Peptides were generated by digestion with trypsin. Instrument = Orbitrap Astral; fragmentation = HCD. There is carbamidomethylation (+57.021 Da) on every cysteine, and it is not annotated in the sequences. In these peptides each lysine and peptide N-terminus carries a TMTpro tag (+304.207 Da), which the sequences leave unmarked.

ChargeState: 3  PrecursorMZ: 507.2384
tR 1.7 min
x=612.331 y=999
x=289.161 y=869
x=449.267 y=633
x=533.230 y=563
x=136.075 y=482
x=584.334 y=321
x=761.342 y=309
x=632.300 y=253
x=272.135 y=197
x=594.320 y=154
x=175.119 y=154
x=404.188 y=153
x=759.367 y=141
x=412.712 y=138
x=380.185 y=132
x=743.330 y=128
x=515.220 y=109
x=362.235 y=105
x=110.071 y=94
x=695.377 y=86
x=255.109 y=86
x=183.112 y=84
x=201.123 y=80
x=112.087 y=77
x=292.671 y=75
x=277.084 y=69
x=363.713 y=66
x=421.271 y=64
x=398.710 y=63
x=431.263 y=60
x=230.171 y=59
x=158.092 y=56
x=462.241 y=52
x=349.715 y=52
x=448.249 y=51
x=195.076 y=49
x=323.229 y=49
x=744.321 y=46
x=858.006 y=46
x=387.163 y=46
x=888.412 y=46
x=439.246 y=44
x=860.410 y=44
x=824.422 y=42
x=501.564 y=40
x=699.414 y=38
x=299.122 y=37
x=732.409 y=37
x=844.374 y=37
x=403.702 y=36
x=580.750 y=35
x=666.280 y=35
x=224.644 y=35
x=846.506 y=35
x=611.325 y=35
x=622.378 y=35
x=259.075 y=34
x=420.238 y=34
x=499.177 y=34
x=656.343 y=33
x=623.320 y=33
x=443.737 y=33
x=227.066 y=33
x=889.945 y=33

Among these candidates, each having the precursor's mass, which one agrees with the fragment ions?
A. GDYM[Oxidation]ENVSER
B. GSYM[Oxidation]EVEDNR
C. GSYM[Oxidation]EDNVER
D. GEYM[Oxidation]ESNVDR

GSYM[Oxidation]EVEDNR, listed as B. Ion types: b and y; matched: 2 for A, 11 for B, 8 for C and 3 for D.

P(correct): 99%
Labelled peaks:
| m/z | ion |
|---|---|
| 112.09 | Imm-R-NH3 |
| 136.08 | Imm-Y |
| 158.09 | y1-NH3 |
| 175.12 | y1 |
| 259.08 | internal-M[Oxidation]E-H2O |
| 272.14 | y2-NH3 |
| 277.08 | internal-M[Oxidation]E |
| 289.16 | y2 |
| 362.24 | b1 |
| 387.16 | y3-NH3 |
| 404.19 | y3 |
| 421.27 | a2 |
| 449.27 | b2 |
| 501.56 | p-NH3 3+ |
| 515.22 | y4-H2O |
| 533.23 | y4 |
| 584.33 | a3 |
| 594.32 | b3-H2O |
| 612.33 | b3 |
| 632.30 | y5 |
| 743.33 | y6-H2O |
| 744.32 | y6-NH3 |
| 759.37 | b4 |
| 761.34 | y6 |
| 844.37 | y7-CH4SO |
| 860.41 | a5 |
| 888.41 | b5 |